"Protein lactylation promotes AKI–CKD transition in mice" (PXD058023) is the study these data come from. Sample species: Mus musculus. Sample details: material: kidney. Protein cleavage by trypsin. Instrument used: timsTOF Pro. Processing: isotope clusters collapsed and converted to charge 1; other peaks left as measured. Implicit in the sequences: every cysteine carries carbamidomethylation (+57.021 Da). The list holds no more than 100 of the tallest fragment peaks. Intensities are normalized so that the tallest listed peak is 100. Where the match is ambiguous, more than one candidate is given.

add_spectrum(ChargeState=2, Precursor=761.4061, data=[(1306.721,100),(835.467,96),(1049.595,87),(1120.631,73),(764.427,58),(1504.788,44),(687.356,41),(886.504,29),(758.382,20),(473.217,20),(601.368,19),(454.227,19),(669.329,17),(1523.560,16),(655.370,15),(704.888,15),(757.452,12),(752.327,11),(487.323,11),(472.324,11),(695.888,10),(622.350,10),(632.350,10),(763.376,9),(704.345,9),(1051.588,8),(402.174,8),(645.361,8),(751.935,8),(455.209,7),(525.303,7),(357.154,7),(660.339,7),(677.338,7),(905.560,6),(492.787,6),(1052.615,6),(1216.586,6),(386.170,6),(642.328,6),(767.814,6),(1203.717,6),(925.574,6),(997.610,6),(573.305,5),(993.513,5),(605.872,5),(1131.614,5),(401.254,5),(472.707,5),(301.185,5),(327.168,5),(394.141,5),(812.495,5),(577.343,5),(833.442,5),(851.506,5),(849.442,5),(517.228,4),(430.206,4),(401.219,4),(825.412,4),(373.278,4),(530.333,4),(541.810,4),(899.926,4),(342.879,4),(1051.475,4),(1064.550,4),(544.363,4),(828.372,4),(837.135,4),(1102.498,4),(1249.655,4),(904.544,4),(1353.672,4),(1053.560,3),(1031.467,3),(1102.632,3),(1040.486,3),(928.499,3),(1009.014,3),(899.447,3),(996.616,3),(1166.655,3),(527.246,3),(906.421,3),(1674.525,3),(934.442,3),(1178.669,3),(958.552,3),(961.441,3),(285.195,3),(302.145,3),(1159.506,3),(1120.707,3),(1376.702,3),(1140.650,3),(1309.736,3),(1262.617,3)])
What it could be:
1. NTWAK(+86.04)AYNNLIK (prob. 0.90)
Mods: hydroxyisobutyrylation on K5 | Chemical formula: C70H108N18O20 | Theoretical neutral mass: 1520.7987 Da | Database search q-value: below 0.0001 | Protein: Carnitine O-acetyltransferase (Crat, P47934) | Position in protein: 257-268 | Protein's organism: Mus musculus | Observed mass: 1520.798 Da | Stretches of unproven order: N1-T2, I11-K12
Assigned peaks: 373.278 -> y3 | 487.323 -> y4 | 601.368 -> y5 | 764.427 -> y6 | 835.467 -> y7 | 1049.595 -> y8 | 525.303 -> y8 2+ | 1120.631 -> y9 | 1306.721 -> y10 | 402.174 -> b3 | 473.217 -> b4 | 687.356 -> b5 | 758.382 -> b6 | 1262.617 -> b10 | 455.209 -> b4-H2O | 669.329 -> b5-H2O | 573.305 -> TWAK(+86.04) internal